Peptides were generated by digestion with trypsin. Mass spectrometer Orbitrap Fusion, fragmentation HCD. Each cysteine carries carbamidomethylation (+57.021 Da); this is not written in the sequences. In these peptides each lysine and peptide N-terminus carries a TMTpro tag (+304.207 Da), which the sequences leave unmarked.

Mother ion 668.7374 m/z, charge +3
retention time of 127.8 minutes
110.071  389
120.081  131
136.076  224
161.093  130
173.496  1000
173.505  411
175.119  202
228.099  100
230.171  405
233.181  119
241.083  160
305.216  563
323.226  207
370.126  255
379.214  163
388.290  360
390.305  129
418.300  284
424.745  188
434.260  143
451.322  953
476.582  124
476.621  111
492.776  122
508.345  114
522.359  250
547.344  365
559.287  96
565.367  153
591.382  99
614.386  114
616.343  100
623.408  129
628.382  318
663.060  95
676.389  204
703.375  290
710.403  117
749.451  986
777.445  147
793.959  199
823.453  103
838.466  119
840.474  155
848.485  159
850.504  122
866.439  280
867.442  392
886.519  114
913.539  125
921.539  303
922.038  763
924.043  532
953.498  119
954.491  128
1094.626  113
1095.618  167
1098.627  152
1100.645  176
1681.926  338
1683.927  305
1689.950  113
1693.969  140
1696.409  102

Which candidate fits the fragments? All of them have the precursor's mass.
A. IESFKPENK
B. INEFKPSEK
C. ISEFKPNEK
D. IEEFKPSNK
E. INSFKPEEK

Candidate D: IEEFKPSNK. The matched b and y ions number 6 for A, 4 for B, 4 for C, 11 for D and 4 for E.

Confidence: 99%
Peak labels: 120.081 = immonium F | 305.216 = cleaved tag | 390.305 = a1 | 418.300 = b1 | 451.322 = y1 | 547.344 = b2 | 565.367 = y2 | 591.382 = y5^2 | 628.382 = b5^2 | 663.060 = p-NH3^3 | 676.389 = b3 | 749.451 = y4 | 777.445 = b8^2 | 793.959 = y8^2 | 823.453 = b4 | 838.466 = internal EEFK